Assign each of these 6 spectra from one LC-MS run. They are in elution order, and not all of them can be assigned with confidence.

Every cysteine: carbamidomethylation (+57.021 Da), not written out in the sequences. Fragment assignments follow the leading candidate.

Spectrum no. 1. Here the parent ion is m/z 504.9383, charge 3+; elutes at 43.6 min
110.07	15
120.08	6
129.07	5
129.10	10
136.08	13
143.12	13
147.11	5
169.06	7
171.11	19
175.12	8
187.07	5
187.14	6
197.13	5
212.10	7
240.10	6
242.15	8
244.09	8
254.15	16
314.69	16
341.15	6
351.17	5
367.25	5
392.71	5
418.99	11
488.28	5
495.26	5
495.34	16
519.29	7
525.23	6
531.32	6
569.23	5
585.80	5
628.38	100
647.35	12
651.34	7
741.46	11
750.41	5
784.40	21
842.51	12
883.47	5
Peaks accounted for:
169.06,b2-H2O+
187.07,b2+
314.69,y5++
367.25,internal PLR
495.34,internal PLRK
525.23,b5-H2O+
531.32,y4+
628.38,y5+
741.46,y6+
842.51,y7+
Sequences that fit:
- EGINEQTIPLRKD [0.90]
Molecular formula: C64H109N19O23; Theoretical neutral mass: 1511.7944 Da

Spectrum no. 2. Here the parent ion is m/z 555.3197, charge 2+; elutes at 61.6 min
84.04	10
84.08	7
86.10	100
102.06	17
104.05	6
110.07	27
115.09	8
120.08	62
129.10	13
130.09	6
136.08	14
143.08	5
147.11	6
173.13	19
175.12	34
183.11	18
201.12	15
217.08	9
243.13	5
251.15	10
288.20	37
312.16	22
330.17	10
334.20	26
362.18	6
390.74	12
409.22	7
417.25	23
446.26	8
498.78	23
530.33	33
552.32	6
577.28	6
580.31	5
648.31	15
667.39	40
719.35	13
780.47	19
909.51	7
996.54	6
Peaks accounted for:
84.04,immonium E-H2O
86.10,immonium L/I
102.06,immonium E
110.07,immonium H
173.13,a2+
175.12,y1+
183.11,b2-H2O+
201.12,b2+
217.08,internal SE
243.13,internal EL
251.15,internal LH
288.20,y2+
312.16,b3-H2O+
330.17,b3+
334.20,y5++
390.74,y6++
417.25,y3+
446.26,y7-H2O++
498.78,y8++
530.33,y4+
552.32,a5+
580.31,b5+
667.39,y5+
780.47,y6+
909.51,y7+
996.54,y8+
Sequences that fit:
- LSELHLELR [0.99]
Molecular formula: C49H84N14O15; Theoretical neutral mass: 1108.6241 Da

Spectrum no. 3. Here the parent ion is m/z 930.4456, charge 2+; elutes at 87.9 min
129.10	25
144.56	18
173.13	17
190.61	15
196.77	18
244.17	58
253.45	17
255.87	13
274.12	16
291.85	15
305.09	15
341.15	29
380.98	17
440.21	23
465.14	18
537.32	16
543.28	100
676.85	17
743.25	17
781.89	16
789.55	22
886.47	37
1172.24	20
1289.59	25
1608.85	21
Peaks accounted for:
129.10,y1-H2O+
244.17,y2+
274.12,internal LC
341.15,b4-H2O+
440.21,b5-H2O+
543.28,y5+
886.47,y8+
1289.59,y12+
Sequences that fit:
- EGATVLCGGEPFVPSDPK [0.60]
- something else [0.40]

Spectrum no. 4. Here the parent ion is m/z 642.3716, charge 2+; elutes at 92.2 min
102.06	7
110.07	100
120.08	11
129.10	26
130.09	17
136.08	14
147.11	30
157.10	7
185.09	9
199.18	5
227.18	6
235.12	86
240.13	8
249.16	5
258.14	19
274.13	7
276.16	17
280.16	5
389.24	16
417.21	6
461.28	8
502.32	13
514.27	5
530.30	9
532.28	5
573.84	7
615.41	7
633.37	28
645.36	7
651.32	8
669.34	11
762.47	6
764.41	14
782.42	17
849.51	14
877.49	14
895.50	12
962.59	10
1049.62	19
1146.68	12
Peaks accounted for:
102.06,immonium E
110.07,immonium H
120.08,immonium F
129.10,y1-H2O+
130.09,y1-NH3+
147.11,y1+
157.10,internal PS-CO
185.09,internal PS
199.18,internal IL-CO
227.18,internal IL
235.12,b2+
258.14,y2-H2O+
276.16,y2+
389.24,y3+
461.28,internal LSFI
502.32,y4+
532.28,internal PSLSF
573.84,y10++
615.41,y5+
633.37,precursor-H2O++
645.36,internal PSLSFI
651.32,b6-H2O+
669.34,b6+
762.47,y6+
764.41,b7-H2O+
782.42,b7+
849.51,y7+
877.49,b8-H2O+
895.50,b8+
962.59,y8+
1049.62,y9+
1146.68,y10+
Sequences that fit:
- HPSLSFILLEK [0.99]
Molecular formula: C61H98N14O16; Theoretical neutral mass: 1282.7285 Da

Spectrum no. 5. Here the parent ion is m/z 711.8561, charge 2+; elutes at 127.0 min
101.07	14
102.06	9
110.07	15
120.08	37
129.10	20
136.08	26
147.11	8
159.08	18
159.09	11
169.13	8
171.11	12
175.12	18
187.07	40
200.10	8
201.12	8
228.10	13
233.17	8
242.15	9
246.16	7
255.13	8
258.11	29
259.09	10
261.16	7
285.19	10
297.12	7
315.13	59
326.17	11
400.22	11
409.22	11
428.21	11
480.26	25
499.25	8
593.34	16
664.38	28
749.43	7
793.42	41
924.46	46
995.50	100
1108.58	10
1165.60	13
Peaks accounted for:
102.06,immonium E
136.08,immonium Y
159.08,a2+
171.11,internal GI
175.12,y1+
187.07,b2+
200.10,internal AAG
242.15,internal AGI
246.16,y2+
258.11,b3+
297.12,b4-H2O+
315.13,b4+
400.22,a5+
409.22,y3+
428.21,b5+
480.26,y4+
499.25,b6+
593.34,y5+
664.38,y6+
793.42,y7+
924.46,y8+
995.50,y9+
1108.58,y10+
1165.60,y11+
Sequences that fit:
- DAAGIAMEAIAYAR [0.99]
Molecular formula: C61H99N17O20S; Theoretical neutral mass: 1421.6973 Da

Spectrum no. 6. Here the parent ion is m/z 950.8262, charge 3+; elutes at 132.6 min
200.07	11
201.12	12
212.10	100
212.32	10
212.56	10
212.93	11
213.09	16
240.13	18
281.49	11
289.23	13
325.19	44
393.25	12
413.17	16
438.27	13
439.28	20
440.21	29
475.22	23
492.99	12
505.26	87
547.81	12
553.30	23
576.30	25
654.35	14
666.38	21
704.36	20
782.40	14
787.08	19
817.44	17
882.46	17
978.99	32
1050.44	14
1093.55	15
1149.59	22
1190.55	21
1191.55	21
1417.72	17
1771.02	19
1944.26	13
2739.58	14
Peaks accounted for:
201.12,a2+
325.19,internal PNI
413.17,internal PADE
438.27,internal PNIL
440.21,b4+
505.26,y5+
553.30,b5+
576.30,y6+
654.35,internal PADEKL
666.38,b6+
704.36,y7+
817.44,y8+
978.99,y18++
1149.59,y21++
1190.55,y11+
1191.55,y11+ iso1
1417.72,b13-NH3+
Sequences that fit:
- IDPNILLDPADEKLLEEDIQAPSSSK [0.90]
Molecular formula: C124H204N30O46; Theoretical neutral mass: 2849.4546 Da

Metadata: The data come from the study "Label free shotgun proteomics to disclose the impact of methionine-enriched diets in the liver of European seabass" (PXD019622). Organism of origin: Dicentrarchus labrax. Digestion enzyme: trypsin. Measurements were performed with Q Exactive as the instrument.